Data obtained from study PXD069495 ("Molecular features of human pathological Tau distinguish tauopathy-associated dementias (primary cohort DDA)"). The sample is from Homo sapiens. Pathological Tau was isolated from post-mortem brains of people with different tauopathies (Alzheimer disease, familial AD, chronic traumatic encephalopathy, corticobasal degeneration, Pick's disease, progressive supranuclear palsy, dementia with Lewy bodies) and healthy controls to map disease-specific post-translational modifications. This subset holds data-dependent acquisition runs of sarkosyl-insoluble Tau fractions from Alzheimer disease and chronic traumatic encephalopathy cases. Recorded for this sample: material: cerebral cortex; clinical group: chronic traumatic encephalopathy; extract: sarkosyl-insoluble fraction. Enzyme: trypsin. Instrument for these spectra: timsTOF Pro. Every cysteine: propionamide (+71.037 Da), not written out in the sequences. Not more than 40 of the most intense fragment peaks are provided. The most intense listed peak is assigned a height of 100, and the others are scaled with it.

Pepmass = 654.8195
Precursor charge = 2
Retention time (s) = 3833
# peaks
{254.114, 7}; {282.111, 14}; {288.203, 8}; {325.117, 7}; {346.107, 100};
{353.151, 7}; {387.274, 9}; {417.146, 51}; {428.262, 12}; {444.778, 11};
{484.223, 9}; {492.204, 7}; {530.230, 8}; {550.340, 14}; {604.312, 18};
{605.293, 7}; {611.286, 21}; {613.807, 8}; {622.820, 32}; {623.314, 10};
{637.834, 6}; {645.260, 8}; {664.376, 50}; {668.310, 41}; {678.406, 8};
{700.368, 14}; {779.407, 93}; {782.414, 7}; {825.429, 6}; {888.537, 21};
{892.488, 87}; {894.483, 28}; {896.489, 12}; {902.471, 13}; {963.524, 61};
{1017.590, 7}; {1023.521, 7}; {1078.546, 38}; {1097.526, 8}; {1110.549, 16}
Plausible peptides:
- [Formyl]-MADALDNYVIR, probability 85%
PTMs: formylation on the N-terminus
Elemental formula: C56H89N15O19S
Calculated monoisotopic mass: 1307.6180 Da
Error: +4.9 ppm
Share of listed intensity explained: 59%
Cleavages seen: 8 of 10
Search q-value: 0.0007
Protein match: Propionyl-CoA carboxylase alpha chain, mitochondrial (PCCA, P05165)
Location: 466-476
Species: Homo sapiens
Measured neutral mass: 1307.624 Da
Ions assigned:
y2	288.203
b3	346.107
y3	387.274
b4	417.146
b5	530.230
y4	550.340
b6	645.260
y5	664.376
y6	779.407
y7	892.488
y8	963.524
y9	1078.546